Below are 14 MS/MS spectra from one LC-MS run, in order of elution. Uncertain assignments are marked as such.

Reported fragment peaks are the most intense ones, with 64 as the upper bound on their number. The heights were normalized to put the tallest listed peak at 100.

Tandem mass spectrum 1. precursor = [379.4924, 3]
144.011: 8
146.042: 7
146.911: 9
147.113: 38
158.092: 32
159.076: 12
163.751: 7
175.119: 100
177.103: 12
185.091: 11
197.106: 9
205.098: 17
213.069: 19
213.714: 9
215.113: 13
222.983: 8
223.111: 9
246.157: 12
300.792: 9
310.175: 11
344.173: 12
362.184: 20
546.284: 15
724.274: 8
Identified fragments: none
Suggested sequence: no reliable match

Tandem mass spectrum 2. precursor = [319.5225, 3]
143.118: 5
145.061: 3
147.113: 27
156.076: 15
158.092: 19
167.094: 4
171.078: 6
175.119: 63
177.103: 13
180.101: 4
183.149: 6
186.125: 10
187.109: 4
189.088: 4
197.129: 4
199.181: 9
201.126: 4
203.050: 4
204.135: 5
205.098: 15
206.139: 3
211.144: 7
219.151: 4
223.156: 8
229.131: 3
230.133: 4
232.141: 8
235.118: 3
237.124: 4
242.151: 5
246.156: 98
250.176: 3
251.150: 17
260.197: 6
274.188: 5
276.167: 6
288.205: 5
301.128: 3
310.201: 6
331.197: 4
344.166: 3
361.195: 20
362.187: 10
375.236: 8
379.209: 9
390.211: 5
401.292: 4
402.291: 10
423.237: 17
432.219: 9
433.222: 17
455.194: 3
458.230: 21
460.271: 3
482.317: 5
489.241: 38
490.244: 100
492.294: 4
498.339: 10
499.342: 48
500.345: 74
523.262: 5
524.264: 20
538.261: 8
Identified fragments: none
Suggested sequence: not identified

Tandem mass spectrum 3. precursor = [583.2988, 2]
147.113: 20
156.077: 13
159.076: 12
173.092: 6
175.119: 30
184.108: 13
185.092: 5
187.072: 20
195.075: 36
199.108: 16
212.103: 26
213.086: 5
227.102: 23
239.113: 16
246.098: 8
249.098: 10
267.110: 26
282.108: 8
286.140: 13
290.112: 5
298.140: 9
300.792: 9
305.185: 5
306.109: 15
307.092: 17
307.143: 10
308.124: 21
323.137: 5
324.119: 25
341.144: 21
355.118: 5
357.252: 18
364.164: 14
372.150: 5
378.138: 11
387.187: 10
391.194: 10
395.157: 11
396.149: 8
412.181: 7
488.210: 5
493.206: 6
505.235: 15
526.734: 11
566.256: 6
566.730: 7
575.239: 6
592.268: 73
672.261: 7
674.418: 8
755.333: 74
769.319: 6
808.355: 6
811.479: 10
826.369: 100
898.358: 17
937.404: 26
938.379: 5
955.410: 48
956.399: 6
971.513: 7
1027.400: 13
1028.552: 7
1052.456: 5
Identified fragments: 175.119 = y1, 674.418 = y6, 811.479 = y7, 971.513 = y8, 355.118 = b3
Suggested sequence: HGC[+57.0215]HTVIVSR (confidence 0.70); or other (confidence 0.30)
Probable second peptide in the scan: HEEFEEGC[+57.0215]K (2+), giving 147.113 = y1, 267.110 = b2, 307.143 = y2, 364.164 = y3, 396.149 = b3, 493.206 = y4, 672.261 = b5, 769.319 = y6, 898.358 = y7, 1027.400 = y8

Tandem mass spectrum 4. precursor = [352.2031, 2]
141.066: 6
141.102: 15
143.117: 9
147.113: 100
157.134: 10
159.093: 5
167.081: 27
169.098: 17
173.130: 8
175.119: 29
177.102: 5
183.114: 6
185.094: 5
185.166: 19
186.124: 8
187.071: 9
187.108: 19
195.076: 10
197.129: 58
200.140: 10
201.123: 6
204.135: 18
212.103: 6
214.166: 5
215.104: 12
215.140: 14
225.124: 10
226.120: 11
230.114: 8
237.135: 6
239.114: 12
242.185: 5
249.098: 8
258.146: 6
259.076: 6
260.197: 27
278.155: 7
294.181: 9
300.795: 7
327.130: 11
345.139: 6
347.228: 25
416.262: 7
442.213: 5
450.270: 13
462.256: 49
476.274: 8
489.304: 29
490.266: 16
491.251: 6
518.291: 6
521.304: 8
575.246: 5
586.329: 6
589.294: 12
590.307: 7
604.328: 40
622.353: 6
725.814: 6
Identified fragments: 147.113 = y1, 260.197 = y2, 347.228 = y3, 489.304 = y5, 604.328 = y6, 215.104 = b2, 242.185 = y2-H2O, 201.123 = y4-NH3++, 187.108 = a2, 258.146 = a3, 212.103 = internal-AAS-H2O, 230.114 = internal-AAS, 345.139 = internal-DAAS
Suggested sequence: VDAASLK (confidence 0.65); or other (confidence 0.35)

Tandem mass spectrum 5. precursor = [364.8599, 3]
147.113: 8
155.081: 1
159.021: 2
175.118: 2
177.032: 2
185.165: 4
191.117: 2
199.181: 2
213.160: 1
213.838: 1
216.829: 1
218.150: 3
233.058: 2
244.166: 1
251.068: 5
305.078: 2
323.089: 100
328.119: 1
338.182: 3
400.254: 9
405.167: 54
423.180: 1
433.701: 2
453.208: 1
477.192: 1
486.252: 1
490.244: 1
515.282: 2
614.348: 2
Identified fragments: none
Suggested sequence: none found

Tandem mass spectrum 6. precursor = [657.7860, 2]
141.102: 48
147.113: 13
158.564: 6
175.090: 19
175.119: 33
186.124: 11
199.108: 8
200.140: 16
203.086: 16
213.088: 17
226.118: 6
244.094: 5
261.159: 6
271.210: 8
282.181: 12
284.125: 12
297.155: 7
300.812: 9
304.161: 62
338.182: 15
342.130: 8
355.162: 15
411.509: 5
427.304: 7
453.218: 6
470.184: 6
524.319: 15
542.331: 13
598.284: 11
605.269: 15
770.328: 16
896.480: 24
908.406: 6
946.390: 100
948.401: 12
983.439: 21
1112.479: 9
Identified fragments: 175.119 = y1, 338.182 = y2, 770.328 = y6, 983.439 = y9, 1112.479 = y10, 203.086 = b2, 908.406 = y8-H2O, 175.090 = a2, 244.094 = internal-EGG
Suggested sequence: MAEGGVTSEDYR (confidence 0.90)
Backbone bonds with an ion: 5 of 11 | Order not shown by the fragments: M1-A2, G4-V6, T7-D10

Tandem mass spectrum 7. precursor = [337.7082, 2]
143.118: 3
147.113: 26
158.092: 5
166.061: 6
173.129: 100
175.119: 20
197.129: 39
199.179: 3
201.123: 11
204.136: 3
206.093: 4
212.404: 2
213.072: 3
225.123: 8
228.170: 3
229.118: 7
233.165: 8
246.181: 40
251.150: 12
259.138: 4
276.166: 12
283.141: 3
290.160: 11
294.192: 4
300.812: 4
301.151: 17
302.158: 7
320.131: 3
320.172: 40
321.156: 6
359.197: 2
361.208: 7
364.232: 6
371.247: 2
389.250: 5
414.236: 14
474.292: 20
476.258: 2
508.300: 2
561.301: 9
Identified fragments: none
Suggested sequence: unidentified

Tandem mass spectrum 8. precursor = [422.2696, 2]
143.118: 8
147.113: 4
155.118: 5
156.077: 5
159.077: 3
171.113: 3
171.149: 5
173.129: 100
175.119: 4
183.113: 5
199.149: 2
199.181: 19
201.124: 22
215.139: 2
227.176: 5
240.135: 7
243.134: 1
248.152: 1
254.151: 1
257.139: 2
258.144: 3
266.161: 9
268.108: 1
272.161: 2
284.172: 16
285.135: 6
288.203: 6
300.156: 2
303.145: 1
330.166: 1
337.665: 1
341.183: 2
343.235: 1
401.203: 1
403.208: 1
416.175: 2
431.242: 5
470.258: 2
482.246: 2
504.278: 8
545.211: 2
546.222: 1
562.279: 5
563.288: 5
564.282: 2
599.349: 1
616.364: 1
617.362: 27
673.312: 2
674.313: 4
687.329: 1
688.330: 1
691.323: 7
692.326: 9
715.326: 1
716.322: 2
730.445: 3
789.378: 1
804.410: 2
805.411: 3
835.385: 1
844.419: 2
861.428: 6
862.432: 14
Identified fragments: 175.119 = y1, 288.203 = y2, 504.278 = y4, 617.362 = y5, 730.445 = y6, 227.176 = b2, 599.349 = y5-H2O, 199.181 = a2
Suggested sequence: LIISELR (confidence 0.75); or other (confidence 0.25)
Probable second peptide in the scan: TVVTGIEMFHK (3+), giving 147.113 = y1, 201.124 = b2, 284.172 = y2, 431.242 = y3, 562.279 = y4, 691.323 = y5, 804.410 = y6, 861.428 = y7

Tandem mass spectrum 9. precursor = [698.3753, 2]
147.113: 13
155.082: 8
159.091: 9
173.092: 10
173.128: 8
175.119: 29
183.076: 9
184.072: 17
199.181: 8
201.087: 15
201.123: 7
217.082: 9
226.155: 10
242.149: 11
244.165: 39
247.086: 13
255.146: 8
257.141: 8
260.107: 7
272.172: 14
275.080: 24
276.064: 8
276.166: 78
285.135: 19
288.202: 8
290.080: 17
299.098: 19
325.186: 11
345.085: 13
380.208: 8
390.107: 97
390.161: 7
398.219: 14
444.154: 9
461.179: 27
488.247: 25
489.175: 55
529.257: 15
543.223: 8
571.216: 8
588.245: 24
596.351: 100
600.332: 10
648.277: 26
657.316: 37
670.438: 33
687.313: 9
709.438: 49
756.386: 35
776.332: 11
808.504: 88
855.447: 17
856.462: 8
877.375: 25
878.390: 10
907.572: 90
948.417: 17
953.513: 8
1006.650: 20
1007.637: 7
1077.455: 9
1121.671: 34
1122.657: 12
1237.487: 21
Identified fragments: none
Suggested sequence: no peptide assigned
Seems to contain ions of: HFIMQVVC[+57.0215]EATQC[+57.0215]PDTR (3+), giving 175.119 = y1, 276.166 = y2, 285.135 = b2, 398.219 = b3, 488.247 = y4, 529.257 = b4, 648.277 = y5, 657.316 = b5, 756.386 = b6, 776.332 = y6, 948.417 = y8, 1237.487 = y10

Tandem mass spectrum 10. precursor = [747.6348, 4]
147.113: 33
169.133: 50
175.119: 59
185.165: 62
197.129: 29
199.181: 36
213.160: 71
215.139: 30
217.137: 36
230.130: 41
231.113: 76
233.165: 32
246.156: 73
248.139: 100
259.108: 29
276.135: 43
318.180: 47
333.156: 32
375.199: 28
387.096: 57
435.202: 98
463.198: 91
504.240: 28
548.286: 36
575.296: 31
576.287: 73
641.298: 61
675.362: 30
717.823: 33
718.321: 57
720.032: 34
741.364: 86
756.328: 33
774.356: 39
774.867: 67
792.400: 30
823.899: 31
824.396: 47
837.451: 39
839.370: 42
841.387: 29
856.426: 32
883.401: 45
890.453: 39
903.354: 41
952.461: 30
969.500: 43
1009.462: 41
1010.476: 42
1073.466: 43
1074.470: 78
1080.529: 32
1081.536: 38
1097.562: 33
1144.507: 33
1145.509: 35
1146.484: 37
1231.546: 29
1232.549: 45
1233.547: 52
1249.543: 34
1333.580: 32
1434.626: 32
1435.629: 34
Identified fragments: none
Suggested sequence: none found
Seems to contain ions of: QFGFIVLTTSAGIM[+15.9949]DHEEAR (3+), giving 175.119 = y1, 246.156 = y2, 276.135 = b2, 333.156 = b3, 375.199 = y3, 504.240 = y4, 641.298 = y5, 756.328 = y6, 1073.466 = y9, 1144.507 = y10

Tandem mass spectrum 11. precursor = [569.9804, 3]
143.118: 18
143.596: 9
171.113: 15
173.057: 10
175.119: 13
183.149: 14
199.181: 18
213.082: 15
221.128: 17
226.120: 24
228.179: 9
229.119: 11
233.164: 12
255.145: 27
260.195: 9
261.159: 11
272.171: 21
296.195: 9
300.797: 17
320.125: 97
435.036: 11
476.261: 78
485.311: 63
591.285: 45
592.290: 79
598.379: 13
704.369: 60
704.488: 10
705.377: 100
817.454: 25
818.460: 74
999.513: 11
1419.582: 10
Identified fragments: none
Suggested sequence: unidentified

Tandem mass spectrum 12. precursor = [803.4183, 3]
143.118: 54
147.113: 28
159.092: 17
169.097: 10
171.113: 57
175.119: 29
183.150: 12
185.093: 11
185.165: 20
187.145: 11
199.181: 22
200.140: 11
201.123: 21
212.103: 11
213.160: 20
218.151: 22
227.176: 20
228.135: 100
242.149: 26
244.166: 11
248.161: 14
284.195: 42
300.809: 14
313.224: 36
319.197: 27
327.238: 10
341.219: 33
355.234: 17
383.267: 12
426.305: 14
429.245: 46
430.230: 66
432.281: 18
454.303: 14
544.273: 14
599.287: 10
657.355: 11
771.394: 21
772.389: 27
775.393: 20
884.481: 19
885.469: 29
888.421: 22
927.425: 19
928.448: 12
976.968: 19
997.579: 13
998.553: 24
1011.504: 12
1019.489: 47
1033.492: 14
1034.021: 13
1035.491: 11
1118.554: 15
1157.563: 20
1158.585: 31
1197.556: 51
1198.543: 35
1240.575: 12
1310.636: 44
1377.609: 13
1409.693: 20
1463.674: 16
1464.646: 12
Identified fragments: none
Suggested sequence: unknown

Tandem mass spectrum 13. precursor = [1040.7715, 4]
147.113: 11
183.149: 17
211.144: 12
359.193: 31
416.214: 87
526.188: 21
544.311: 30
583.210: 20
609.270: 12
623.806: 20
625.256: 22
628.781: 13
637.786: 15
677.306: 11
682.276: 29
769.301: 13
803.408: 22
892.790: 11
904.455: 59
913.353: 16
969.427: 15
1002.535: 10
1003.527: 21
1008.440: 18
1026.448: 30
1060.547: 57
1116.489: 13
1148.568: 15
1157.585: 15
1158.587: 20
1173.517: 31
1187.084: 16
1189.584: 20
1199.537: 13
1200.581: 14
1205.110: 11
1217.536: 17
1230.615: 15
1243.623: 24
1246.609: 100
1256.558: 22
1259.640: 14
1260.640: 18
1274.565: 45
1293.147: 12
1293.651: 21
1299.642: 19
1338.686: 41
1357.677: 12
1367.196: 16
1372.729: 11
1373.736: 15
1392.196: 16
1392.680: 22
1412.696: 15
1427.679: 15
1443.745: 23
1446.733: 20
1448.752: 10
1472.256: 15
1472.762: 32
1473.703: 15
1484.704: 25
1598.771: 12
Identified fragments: none
Suggested sequence: no confident match

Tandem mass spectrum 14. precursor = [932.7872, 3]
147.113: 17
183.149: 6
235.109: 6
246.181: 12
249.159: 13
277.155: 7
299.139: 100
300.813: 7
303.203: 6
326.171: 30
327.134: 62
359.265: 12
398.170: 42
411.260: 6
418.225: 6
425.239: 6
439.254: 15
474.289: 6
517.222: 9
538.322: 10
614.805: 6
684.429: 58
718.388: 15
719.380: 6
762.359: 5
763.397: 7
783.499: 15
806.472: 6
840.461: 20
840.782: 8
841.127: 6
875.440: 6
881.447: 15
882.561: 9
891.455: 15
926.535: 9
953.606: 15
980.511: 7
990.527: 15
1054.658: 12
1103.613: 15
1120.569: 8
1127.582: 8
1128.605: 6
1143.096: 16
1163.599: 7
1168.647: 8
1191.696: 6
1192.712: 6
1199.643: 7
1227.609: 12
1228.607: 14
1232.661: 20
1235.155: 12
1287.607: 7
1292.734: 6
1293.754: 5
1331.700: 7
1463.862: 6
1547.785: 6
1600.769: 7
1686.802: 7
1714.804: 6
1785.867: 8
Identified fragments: none
Suggested sequence: none found

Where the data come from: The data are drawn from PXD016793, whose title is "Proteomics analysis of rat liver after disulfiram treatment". The sample derives from Rattus norvegicus. Sample details: strain: Sprague-Dawley; material: liver; treatment: disulfiram; dose: 100 mg/kg body weight; medium: standard diet; time: 12 weeks. Proteins were proteolysed with trypsin. Spectra were recorded on Q Exactive using HCD fragmentation.